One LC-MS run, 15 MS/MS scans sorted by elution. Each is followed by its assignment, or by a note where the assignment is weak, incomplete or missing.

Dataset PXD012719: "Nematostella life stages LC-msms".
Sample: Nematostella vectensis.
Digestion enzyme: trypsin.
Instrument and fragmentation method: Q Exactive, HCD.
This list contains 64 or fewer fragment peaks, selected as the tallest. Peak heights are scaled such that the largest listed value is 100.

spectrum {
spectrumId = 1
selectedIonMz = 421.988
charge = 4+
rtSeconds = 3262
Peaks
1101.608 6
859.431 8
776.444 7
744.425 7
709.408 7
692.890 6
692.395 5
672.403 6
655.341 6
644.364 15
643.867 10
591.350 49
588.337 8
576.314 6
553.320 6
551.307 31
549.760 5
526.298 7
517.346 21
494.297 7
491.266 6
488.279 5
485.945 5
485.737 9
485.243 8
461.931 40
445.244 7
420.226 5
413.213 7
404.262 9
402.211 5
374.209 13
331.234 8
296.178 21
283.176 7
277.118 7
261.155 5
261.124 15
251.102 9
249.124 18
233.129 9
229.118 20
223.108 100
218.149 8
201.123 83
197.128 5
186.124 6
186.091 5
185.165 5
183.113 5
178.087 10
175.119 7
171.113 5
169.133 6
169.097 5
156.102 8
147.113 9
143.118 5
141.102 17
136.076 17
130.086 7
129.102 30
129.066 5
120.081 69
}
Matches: {"DIAPGKPVEC[+57.0215]VITRK selected as M+2": "99%"}
Elemental formula: C73H127N21O22S
From protein: aconitate hydratase (NEMVEDRAFT_v1g179073, A7RKR4)
Residues: 634-648
Precursor neutral mass: 1683.923 Da (M+2 peak)
Ion assignments:
ion	m/z
y1-H2O	129.102
y1-NH3	130.086
y1	147.113
a2	201.123
b2	229.118
int PGK	283.176
y3	404.262
b9-H2O^2	445.244
y12^3	461.931
y4	517.346
y9^2	551.307
y11^2	643.867
y11^2 iso1	644.364
y12^2	692.395
y12^2 iso1	692.890
y6	776.444
y9	1101.608

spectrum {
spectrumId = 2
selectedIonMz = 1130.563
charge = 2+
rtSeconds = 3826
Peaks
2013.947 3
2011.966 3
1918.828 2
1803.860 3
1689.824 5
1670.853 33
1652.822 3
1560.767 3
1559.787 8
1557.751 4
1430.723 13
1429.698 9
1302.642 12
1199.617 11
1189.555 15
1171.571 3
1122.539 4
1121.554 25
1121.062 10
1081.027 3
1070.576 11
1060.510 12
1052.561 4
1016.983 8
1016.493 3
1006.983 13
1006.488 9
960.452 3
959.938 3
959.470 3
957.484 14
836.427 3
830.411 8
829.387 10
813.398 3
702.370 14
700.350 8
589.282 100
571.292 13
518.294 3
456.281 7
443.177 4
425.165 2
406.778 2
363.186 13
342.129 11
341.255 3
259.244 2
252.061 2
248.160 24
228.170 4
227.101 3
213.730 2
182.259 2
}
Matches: {"VKIDDEEKIETEQLPEDTK selected as M+1": "99%"}
Elemental formula: C96H159N23O39
From protein: Nucleosome assembly protein 1-like 1 (NEMVEDRAFT_v1g236778, A7RZK7)
Residues: 155-173
Precursor neutral mass: 2259.111 Da (M+1 peak)
Ion assignments:
ion	m/z
int PE	227.101
b2	228.170
y2	248.160
b3	341.255
int PED	342.129
y3	363.186
int PEDT	443.177
b4	456.281
y5	589.282
b6	700.350
y6	702.370
y7-NH3	813.398
b7	829.387
y7	830.411
b8	957.484
y8	959.470
y16^2	959.938
b17^2	1006.488
b17^2 iso1	1006.983
y17^2	1016.493
b9-H2O	1052.561
y9	1060.510
b9	1070.576
p-H2O^2	1121.062
p-NH3^2	1121.554
y10-H2O	1171.571
y10	1189.555
b10	1199.617
y11	1302.642
b12	1429.698
y12	1430.723
b13	1557.751
y13	1559.787
b14-H2O	1652.822
b14	1670.853
y15	1803.860
b17	2011.966
y17-H2O	2013.947

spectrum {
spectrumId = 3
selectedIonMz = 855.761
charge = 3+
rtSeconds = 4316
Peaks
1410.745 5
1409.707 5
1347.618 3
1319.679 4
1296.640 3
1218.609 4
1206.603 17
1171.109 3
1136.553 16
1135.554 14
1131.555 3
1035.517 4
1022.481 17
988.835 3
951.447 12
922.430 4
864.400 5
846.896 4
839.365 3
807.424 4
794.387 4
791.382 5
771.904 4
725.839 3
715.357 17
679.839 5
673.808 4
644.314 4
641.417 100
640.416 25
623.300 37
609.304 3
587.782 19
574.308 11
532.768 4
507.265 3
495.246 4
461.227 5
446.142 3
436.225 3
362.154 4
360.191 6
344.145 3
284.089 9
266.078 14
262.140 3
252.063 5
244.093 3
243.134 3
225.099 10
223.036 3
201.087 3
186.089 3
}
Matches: {"SHHVITANEGQAIALASGYHMATGK selected as M+1": "99%"}
Elemental formula: C110H174N34O35S
From protein: 2-hydroxyacyl-CoA lyase 2 (NEMVEDRAFT_v1g168076, A7S9N4)
Residues: 113-137
Precursor neutral mass: 2564.261 Da (M+1 peak)
Ion assignments:
ion	m/z
int AN	186.089
b2	225.099
int NE	244.093
b3-H2O	344.145
b3	362.154
b4	461.227
b9^2	495.246
y5	507.265
b5	574.308
b11^2	587.782
b12^2	623.300
y6	644.314
b13^2	679.839
b14^2	715.357
b15^2	771.904
b16^2	807.424
y8	864.400
y9	951.447
y10	1022.481
y11	1135.554
y11 iso1	1136.553
y12	1206.603
y13	1319.679

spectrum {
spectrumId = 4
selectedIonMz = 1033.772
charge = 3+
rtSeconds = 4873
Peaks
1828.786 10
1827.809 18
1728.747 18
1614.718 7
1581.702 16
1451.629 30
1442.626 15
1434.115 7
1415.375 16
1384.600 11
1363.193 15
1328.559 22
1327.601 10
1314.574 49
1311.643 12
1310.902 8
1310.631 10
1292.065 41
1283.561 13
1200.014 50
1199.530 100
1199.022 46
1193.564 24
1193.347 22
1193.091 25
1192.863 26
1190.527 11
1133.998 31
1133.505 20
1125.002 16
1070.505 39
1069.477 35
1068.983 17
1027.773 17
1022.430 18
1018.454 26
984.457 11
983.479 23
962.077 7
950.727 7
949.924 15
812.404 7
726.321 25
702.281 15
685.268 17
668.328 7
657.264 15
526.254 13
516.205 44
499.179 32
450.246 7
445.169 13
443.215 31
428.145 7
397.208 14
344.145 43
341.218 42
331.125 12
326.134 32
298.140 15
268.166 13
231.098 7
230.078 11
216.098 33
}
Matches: {"NTDNAWMETHAVNYHDESGNTFNQFR selected as M+1": "99%"}
Elemental formula: C132H184N40O46S
From protein: Nudix hydrolase domain-containing protein (NEMVEDRAFT_v1g136849, A7SXK7)
Residues: 216-241
Precursor neutral mass: 3098.294 Da (M+1 peak)
Ion assignments:
ion	m/z
b2	216.098
int DN	230.078
int ET	231.098
b3	331.125
b4-NH3	428.145
b4	445.169
y3	450.246
b5-NH3	499.179
b5	516.205
b6-NH3	685.268
b6	702.281
y12^2	726.321
y6	812.404
y16^2	949.924
y8	983.479
y17^2	1018.454
p-NH3^3	1027.773
y18^2	1068.983
y18^2 iso1	1069.477
y9	1070.505
y19-NH3^2	1125.002
y19^2	1133.505
y19^2 iso1	1133.998
y20-NH3^2	1190.527
y20^2	1199.022
y10	1199.530
y21-NH3^2	1283.561
y21^2	1292.065
y11	1314.574
y22^2	1327.601
y23^2	1384.600
y12	1451.629
y13	1614.718
y14	1728.747
y15	1827.809

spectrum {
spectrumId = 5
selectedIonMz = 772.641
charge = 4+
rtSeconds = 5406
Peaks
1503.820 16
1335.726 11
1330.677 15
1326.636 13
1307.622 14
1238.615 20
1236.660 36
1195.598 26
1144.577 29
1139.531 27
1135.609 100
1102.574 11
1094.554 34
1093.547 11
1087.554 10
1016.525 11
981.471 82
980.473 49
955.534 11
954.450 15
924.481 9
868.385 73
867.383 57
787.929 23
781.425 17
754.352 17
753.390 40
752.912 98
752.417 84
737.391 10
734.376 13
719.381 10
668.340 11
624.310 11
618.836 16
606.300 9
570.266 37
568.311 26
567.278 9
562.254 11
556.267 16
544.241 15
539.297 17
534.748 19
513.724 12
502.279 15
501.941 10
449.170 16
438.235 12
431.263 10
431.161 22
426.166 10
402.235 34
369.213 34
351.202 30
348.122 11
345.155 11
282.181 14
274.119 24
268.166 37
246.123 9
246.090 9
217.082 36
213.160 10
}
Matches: {"ISNAHTIGC[+57.0215]NAVSWAPAVTPGSILEHPASK selected as M+2": "99%"}
Elemental formula: C135H213N39O42S
From protein: Protein SEC13 homolog (NEMVEDRAFT_v1g243846, A7S9W6)
Residues: 145-174
Precursor neutral mass: 3086.535 Da (M+2 peak)
Ion assignments:
ion	m/z
int SW-CO	246.123
int PAV	268.166
int SW	274.119
int SWA	345.155
int PAVT	369.213
y4	402.235
y15^3	501.941
y15^3 iso1	502.279
b10^2	534.748
y5	539.297
y11^2	568.311
b11^2	570.266
b6-H2O	606.300
y12^2	618.836
b6	624.310
y6	668.340
b7-H2O	719.381
b7	737.391
y15^2	752.417
y15^2 iso1	752.912
y7	781.425
y16^2	787.929
y18^2	924.481
b9	954.450
b29^3	980.473
y11	1135.609
b11	1139.531
b23-NH3^2	1144.577
y12	1236.660
b12	1238.615
b13-H2O	1307.622
y13	1335.726
y15	1503.820

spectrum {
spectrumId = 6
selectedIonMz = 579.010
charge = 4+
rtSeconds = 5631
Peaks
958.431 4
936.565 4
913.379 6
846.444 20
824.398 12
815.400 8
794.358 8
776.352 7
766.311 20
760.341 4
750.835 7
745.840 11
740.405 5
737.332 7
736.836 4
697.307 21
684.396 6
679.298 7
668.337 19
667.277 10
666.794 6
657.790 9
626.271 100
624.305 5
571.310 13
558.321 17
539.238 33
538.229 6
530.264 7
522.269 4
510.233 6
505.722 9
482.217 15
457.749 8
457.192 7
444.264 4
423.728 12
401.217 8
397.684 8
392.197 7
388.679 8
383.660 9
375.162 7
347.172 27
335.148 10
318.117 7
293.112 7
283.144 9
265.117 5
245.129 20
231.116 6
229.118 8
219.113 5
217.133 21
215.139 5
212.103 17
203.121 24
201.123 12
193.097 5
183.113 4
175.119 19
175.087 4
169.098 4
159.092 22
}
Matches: {"GPGYYELDAAHGTWPASGFC[+57.0215]R selected as M+1": "99%"}
Elemental formula: C104H142N28O31S
From protein: 3-keto-disaccharide hydrolase domain-containing protein (NEMVEDRAFT_v1g246689, A7SQ30)
Residues: 401-421
Precursor neutral mass: 2312.011 Da (M+1 peak)
Ion assignments:
ion	m/z
immonium W	159.092
int PA	169.098
y1	175.119
int LD-CO	201.123
b3	212.103
int LD	229.118
int YE-CO	265.117
int YE	293.112
y2	335.148
a4	347.172
b4	375.162
y7-H2O^2	388.679
y7^2	397.684
y3	482.217
a5	510.233
b5	538.229
y4	539.238
y5	626.271
b13-H2O^2	657.790
b13^2	666.794
b6	667.277
y6-H2O	679.298
y6	697.307
b14-H2O^2	750.835
y7-H2O	776.352
y7	794.358

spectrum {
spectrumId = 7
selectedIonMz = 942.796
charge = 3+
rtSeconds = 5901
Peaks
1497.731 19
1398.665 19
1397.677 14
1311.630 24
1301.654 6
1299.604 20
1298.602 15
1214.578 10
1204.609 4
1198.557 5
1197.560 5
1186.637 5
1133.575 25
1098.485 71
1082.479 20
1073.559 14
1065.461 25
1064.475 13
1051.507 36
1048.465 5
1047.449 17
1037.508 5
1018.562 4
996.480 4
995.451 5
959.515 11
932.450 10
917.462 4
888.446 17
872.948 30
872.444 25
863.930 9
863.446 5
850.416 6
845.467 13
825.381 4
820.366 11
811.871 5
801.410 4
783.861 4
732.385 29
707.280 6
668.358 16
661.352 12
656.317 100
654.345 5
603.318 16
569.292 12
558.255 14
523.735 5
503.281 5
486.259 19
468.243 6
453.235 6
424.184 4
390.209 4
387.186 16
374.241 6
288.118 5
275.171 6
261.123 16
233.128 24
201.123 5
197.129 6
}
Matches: {"QETGNGHLSASPPFTDLNNLASAEVGAK selected as M+1": "90%"}
Elemental formula: C120H189N35O44
From protein: Allantoate amidinohydrolase (NEMVEDRAFT_v1g235970, A7SUH3)
Residues: 8-35
Precursor neutral mass: 2825.366 Da (M+1 peak)
Ion assignments:
ion	m/z
y2-NH3	201.123
y3	275.171
int ETG	288.118
y4	374.241
int SAEV	387.186
y5-NH3	486.259
y5	503.281
int PPFTD	558.255
y7	661.352
b7-NH3	707.280
y8	732.385
b16^2	820.366
y9	845.467
y17-H2O^2	863.446
y17-NH3^2	863.930
y17^2	872.444
y17^2 iso1	872.948
y10	959.515
b10	995.451
b11-H2O	1064.475
b11-NH3	1065.461
y11	1073.559
b11	1082.479
y12	1186.637
y13	1301.654

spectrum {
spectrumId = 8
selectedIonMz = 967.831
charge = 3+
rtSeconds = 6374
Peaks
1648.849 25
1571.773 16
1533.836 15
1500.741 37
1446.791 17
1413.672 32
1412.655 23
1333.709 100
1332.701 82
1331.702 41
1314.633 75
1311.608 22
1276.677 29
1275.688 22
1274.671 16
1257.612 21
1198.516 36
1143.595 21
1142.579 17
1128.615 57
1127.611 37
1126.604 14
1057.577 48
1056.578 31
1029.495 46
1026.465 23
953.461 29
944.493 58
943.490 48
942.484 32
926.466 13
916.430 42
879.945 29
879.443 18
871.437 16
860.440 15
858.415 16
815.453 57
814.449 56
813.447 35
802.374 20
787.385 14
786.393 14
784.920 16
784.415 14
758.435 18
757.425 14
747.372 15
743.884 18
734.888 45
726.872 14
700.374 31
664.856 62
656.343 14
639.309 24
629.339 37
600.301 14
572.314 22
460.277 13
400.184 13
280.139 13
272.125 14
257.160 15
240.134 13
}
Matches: {"GVTLTHHGILNNAASVGDILNYAEYTR selected as M+2": "90%"}
Elemental formula: C127H199N37O41
From protein: Medium-chain acyl-CoA ligase ACSF2, mitochondrial (NEMVEDRAFT_v1g237955, A7RFX5)
Residues: 273-299
Precursor neutral mass: 2900.471 Da (M+2 peak)
Ion assignments:
ion	m/z
b3-H2O	240.134
int VGD	272.125
b11^2	572.314
b12^2	629.339
y5	639.309
b13-NH3^2	656.343
b13^2	664.856
b14^2	700.374
b15-H2O^2	734.888
b15^2	743.884
b16-H2O^2	784.415
b16-NH3^2	784.920
y14^2	786.393
y6	802.374
b18^2	879.443
b18^2 iso1	879.945
y7	916.430
y8	1029.495
b11-NH3	1126.604
b11-NH3 iso1	1127.611
b11-NH3 iso2	1128.615
y9	1142.579
y10	1257.612
y11	1314.633
y13	1500.741
y14	1571.773

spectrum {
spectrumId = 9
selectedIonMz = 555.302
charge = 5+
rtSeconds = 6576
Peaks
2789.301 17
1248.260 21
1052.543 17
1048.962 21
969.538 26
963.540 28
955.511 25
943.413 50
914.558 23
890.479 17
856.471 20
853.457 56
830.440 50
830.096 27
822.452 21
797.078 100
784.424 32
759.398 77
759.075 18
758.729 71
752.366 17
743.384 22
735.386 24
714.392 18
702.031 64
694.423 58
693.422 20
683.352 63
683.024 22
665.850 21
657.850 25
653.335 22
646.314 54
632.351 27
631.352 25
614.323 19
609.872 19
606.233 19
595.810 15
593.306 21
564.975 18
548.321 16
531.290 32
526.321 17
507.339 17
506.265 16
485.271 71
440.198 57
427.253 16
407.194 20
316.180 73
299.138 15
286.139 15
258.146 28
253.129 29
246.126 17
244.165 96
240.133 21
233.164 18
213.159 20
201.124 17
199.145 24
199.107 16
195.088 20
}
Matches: {"LAVVDAVGHMTHILSQDKLEEQLPK selected as M+1": "98%"}
Elemental formula: C122H203N33O38S
From protein: Maestro heat-like repeat-containing protein family member 1 (NEMVEDRAFT_v1g89449, A7RPZ1)
Residues: 141-165
Precursor neutral mass: 2771.474 Da (M+1 peak)
Ion assignments:
ion	m/z
y2	244.165
int VDA	286.139
int QDKL	485.271
y10^2	614.323
y11^2	657.850
y17^3	683.024
y18^3	702.031
y12^2	714.392
y6	743.384
y20^3	758.729
y21^3	797.078
y22^3	830.096
y7	856.471
y16^2	955.511
y18^2	1052.543

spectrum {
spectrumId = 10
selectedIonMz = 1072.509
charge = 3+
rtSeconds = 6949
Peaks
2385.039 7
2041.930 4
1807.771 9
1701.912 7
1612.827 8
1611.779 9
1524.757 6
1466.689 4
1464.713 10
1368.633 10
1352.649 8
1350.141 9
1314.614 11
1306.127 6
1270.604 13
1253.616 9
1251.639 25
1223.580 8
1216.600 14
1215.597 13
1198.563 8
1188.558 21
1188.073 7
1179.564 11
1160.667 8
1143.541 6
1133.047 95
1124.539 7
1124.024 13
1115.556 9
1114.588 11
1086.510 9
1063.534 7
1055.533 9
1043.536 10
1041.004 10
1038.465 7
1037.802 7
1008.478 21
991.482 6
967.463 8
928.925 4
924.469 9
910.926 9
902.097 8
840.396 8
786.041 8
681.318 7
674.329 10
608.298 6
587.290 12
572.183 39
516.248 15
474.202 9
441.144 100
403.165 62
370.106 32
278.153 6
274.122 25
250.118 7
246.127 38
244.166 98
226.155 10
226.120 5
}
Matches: {"C[+57.0215]LELASQQNTTEDLSC[+57.0215]LPVMHISDIDPK selected as M+1": "90%"}
Elemental formula: C134H220N36O49S3
From protein: Presequence protease, mitochondrial (NEMVEDRAFT_v1g88690, A7RPA0)
Residues: 503-530
Precursor neutral mass: 3214.505 Da (M+1 peak)
Ion assignments:
ion	m/z
y2-H2O	226.155
y2	244.166
a2	246.127
b2	274.122
b3	403.165
b4	516.248
b5	587.290
b6	674.329
y8	924.469
y9	1055.533
y21-NH3^2	1198.563
y11	1251.639
y23-NH3^2	1306.127
b23^2	1314.614
y24^2	1350.141
y13	1524.757
y14	1611.779

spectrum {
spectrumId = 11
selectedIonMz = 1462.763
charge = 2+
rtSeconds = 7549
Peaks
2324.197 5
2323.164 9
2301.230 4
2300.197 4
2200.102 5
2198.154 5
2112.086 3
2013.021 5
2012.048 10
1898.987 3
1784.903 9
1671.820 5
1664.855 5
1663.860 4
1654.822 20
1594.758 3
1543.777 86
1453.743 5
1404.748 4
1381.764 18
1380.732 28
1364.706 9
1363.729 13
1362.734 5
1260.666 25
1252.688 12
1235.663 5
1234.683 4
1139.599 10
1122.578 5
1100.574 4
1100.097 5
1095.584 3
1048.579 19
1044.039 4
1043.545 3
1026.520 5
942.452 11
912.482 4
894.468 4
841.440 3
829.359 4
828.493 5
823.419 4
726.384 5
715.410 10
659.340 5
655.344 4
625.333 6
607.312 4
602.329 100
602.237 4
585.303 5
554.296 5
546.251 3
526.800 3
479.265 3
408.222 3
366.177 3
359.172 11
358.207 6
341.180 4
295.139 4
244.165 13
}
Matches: {"APGGTIQTSVNLLQPGEPDGYIIPFNPK selected as M+1": "99%"}
Elemental formula: C133H207N33O41
From protein: ADP-ribosylhydrolase ARH1 (NEMVEDRAFT_v1g235880, A7SS51)
Residues: 98-125
Precursor neutral mass: 2923.511 Da (M+1 peak)
Ion assignments:
ion	m/z
y2	244.165
y3-NH3	341.180
y3	358.207
int PFN	359.172
b5-H2O	366.177
b6-H2O	479.265
int PDGYI	546.251
int PGGTIQ	554.296
y5-NH3	585.303
y5	602.329
b7-H2O	607.312
b7	625.333
int PDGYII	659.340
y6	715.410
b8	726.384
y7	828.493
b10-H2O	894.468
b10	912.482
b11	1026.520
y9	1048.579
b12-NH3	1122.578
b12	1139.599
b13-H2O	1234.683
b13-NH3	1235.663
b13	1252.688
y11	1260.666
b14-H2O	1362.734
b14-NH3	1363.729
b14	1380.732
p-NH3^2	1453.743
y14	1543.777
y15-NH3	1654.822
b17	1663.860
b17 iso1	1664.855
y15	1671.820
y16	1784.903
y18	2012.048
y20	2198.154

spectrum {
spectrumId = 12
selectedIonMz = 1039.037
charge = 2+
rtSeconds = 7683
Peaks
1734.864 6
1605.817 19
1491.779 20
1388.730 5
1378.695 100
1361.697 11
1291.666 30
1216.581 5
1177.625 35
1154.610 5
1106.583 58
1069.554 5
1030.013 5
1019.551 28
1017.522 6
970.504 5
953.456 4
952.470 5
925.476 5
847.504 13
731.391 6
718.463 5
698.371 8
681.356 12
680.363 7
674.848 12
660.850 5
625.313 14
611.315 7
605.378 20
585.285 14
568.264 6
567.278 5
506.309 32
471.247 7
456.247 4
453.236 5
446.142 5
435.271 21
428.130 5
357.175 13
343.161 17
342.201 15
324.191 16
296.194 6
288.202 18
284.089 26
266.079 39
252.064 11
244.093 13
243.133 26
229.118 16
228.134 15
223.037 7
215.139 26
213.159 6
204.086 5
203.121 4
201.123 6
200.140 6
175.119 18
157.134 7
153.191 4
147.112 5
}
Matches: {"ELVENISNASGDEIVAFLR selected as M+1": "99%"}
Elemental formula: C90H146N24O32
From protein: 26S proteasome non-ATPase regulatory subunit 5 (NEMVEDRAFT_v1g246485, A7SP09)
Residues: 8-26
Precursor neutral mass: 2076.059 Da (M+1 peak)
Ion assignments:
ion	m/z
y1	175.119
int NI-CO	200.140
int IS	201.123
int LV	213.159
a2	215.139
int NI	228.134
int VE	229.118
b2	243.133
int EN	244.093
y2	288.202
b3-H2O	324.191
b3	342.201
int VEN	343.161
int ENI	357.175
y3	435.271
b4-H2O	453.236
int LVEN	456.247
b4	471.247
y4	506.309
b5-H2O	567.278
b5-NH3	568.264
b5	585.285
y5	605.378
b6-H2O	680.363
b6	698.371
y6	718.463
y7	847.504
b9-H2O	952.470
b9-NH3	953.456
y9	1019.551
p-NH3^2	1030.013
y10	1106.583
y11	1177.625
y12	1291.666
y13	1378.695
y14	1491.779
y15	1605.817
y16	1734.864

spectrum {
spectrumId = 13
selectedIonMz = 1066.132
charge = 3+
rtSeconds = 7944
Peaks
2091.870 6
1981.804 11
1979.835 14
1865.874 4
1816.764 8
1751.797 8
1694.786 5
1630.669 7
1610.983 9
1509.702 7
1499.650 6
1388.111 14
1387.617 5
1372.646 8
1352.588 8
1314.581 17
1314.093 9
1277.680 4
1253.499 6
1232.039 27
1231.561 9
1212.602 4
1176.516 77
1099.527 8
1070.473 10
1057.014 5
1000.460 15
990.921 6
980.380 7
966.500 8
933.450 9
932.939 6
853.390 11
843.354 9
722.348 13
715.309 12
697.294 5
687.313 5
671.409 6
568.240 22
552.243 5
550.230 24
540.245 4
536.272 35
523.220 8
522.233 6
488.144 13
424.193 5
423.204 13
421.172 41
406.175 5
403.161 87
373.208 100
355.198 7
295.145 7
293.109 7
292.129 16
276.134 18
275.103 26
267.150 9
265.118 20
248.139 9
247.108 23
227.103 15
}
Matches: {"EYQFFQPDC[+57.0215]DLGGGAHC[+57.0215]IVFMWYPEK selected as M+2": "95%"}
Elemental formula: C147H200N34O41S3
From protein: TCTP domain-containing protein (NEMVEDRAFT_v1g132059, A7SUA9)
Residues: 94-119
Precursor neutral mass: 3195.374 Da (M+2 peak)
Ion assignments:
ion	m/z
int PE	227.103
int QF-CO	248.139
a2	265.118
int FF-CO	267.150
b2-H2O	275.103
int QF	276.134
int YQ	292.129
b2	293.109
int FF	295.145
y3-H2O	355.198
y3	373.208
b3-H2O	403.161
b3	421.172
int QFF	423.204
int PDC[+57.0215]D	488.144
y4	536.272
a4	540.245
b4-H2O	550.230
b4	568.240
a5	687.313
b5-H2O	697.294
b5	715.309
y5	722.348
y6	853.390
y16^2	932.939
y7	1000.460
y18^2	1070.473
y8	1099.527
y20^2	1176.516
y9	1212.602
y21-NH3^2	1232.039
y22^2	1314.093
y10	1372.646
y23^2	1387.617
y23^2 iso1	1388.111
y11	1509.702
y14	1694.786
y15	1751.797

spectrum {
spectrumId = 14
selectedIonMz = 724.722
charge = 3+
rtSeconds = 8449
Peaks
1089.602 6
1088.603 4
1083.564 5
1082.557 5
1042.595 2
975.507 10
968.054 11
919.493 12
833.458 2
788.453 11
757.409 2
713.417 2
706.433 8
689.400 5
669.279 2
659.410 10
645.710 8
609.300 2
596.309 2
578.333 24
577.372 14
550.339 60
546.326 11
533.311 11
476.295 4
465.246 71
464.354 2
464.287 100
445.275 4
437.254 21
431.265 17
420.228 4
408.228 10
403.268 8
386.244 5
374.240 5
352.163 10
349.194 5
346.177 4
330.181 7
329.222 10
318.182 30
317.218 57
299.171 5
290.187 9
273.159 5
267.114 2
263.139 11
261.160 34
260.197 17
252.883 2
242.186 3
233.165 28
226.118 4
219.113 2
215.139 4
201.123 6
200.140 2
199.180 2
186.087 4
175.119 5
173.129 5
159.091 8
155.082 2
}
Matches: {"LKELASAFDIYMELTANLK selected as M+2": "90%"}
Elemental formula: C99H160N22O30S
From protein: BRO1 domain-containing protein (NEMVEDRAFT_v1g181204, A7RRP2)
Residues: 655-673
Precursor neutral mass: 2171.144 Da (M+2 peak)
Ion assignments:
ion	m/z
b2	242.186
y2	260.197
y3	374.240
y4	445.275
y5	546.326
y6	659.410
b7	713.417
y7	788.453
y8	919.493
b9	975.507
y9	1082.557
y9 iso1	1083.564
b10	1088.603
b10 iso1	1089.602

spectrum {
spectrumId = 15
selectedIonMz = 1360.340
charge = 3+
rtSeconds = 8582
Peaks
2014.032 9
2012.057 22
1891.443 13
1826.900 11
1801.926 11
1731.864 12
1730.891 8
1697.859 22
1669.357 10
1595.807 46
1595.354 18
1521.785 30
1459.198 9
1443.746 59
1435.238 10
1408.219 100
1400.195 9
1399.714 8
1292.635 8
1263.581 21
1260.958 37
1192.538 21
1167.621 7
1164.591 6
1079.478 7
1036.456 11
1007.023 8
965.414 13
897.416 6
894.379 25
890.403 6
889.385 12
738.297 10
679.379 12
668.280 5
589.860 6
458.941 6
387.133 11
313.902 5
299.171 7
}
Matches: {"AINPEC[+57.0215]GFFGVAPGTSFLSNPIAMSTFQKDTIFTNVAK selected as M+1": "60%"}
Precursor neutral mass: 4077.998 Da (M+1 peak)
Ion assignments:
ion	m/z
b3	299.171
int PEC[+57.0215]	387.133
b6-NH3	668.280
y6	679.379
int PEC[+57.0215]GFF	738.297
b8	889.385
b9	1036.456
b11	1192.538
b12	1263.581
y26-NH3^2	1399.714
y26^2	1408.219
y27-NH3^2	1435.238
y27^2	1443.746
y29^2	1521.785
y15	1730.891
y16	1801.926
y18	2012.057